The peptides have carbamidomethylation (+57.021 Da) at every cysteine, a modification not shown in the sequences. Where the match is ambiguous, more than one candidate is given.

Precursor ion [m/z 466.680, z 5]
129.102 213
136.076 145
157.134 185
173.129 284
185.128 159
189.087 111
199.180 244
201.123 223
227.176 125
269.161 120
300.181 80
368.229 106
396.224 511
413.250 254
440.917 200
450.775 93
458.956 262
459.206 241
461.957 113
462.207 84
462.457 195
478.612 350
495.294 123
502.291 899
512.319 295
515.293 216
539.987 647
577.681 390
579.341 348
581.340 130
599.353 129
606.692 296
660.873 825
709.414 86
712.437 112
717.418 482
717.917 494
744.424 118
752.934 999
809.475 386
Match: KVANVSLLALYKEKKERPRS
Confidence in the match: 0.99
Could also be: none found
Modified residues: none; Theoretical neutral mass: 2328.3641 Da; Explained intensity: 86%; Bond coverage: 10 of 19; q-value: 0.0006; Protein: Small ribosomal subunit protein uS12 (LOC113494599, A0A7E5VKI7); Location: 124-143; Species: Trichoplusia ni; Neutral mass: 2328.364 Da
Marked peaks:
129.102 213 ?
136.076 145 imm. Y
157.134 185 internal LA-CO
173.129 284 internal SL-CO
185.128 159 internal LA
189.087 111 ?
199.180 244 internal LL-CO
201.123 223 internal SL
227.176 125 internal LL
269.161 120 ?
300.181 80 b6++
368.229 106 ?
396.224 511 b4-NH3
413.250 254 b4
440.917 200 y10+++
450.775 93 y7++
458.956 262 ?
459.206 241 ?
461.957 113 ?
462.207 84 ?
462.457 195 ?
478.612 350 y11+++
495.294 123 b5-NH3
502.291 899 y12+++
512.319 295 b5
515.293 216 y8++
539.987 647 y13+++
577.681 390 y14+++
579.341 348 y9++
581.340 130 b6-H2O
599.353 129 b6
606.692 296 y15+++
660.873 825 y10++
709.414 86 ?
712.437 112 b7
717.418 482 y11++
717.917 494 y11++ isotope
744.424 118 y12-NH3++
752.934 999 y12++
809.475 386 y13++

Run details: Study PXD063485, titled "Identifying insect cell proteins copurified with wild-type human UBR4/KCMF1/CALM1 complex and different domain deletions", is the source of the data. Organism: Trichoplusia ni. Sample details: strain: High Five cells; material: purified recombinant human UBR4/KCMF1/CALM1 complex with copurified insect proteins; extract: HisTrap affinity and size-exclusion purification. The digest was prepared with Asp-N. Note that the data were acquired on Orbitrap Exploris 480 with HCD fragmentation.